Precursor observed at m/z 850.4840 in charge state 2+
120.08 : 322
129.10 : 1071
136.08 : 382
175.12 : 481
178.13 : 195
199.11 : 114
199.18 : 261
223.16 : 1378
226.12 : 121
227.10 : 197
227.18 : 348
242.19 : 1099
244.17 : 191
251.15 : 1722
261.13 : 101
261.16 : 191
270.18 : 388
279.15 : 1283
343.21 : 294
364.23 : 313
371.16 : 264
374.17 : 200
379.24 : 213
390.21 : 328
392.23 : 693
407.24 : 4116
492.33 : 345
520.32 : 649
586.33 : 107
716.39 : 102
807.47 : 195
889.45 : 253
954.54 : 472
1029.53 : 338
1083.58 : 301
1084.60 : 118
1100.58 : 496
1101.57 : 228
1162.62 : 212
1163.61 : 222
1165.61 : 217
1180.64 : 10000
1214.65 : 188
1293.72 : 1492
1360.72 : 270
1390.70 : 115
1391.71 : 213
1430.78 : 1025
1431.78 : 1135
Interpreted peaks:
- 175.12: y1
- 807.47: y7
- 954.54: y8
- 1083.58: y9
- 1180.64: y10
- 1293.72: y11
- 1430.78: y12
- 270.18: b2
- 407.24: b3
- 520.32: b4
- 1162.62: y10-18
- 1163.61: y10-17
- 129.10: a1
- 242.19: a2
- 379.24: a3
- 492.33: a4
- 199.11: PE-28 internal
- 199.18: IL-28 internal
- 223.16: LH-28 internal
- 227.10: PE internal
- 227.18: IL internal
- 251.15: LH internal
- 364.23: LHI internal
- 374.17: PEF internal
- 120.08: immonium F
- 136.08: immonium Y
- 1431.78: y12 isotope
Peptide: [Carbamidomethyl]-VLHIPEFYVGSILR (moderate)
Precursor neutral mass: 1698.953 Da

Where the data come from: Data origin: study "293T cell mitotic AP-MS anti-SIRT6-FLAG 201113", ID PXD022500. Sample: Homo sapiens. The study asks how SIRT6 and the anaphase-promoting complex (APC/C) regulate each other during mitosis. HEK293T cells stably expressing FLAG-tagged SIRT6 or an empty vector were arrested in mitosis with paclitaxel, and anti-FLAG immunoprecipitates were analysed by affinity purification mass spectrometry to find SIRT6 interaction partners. Recorded for this sample: strain: HEK293T; material: cells; treatment: paclitaxel (mitotic arrest); time: mitosis; medium: DMEM with 10% fetal bovine serum; extract: anti-FLAG immunoprecipitation, in-gel digest. The digesting enzyme was trypsin. The mass spectrometer used was Q Exactive HF, with HCD as the fragmentation method.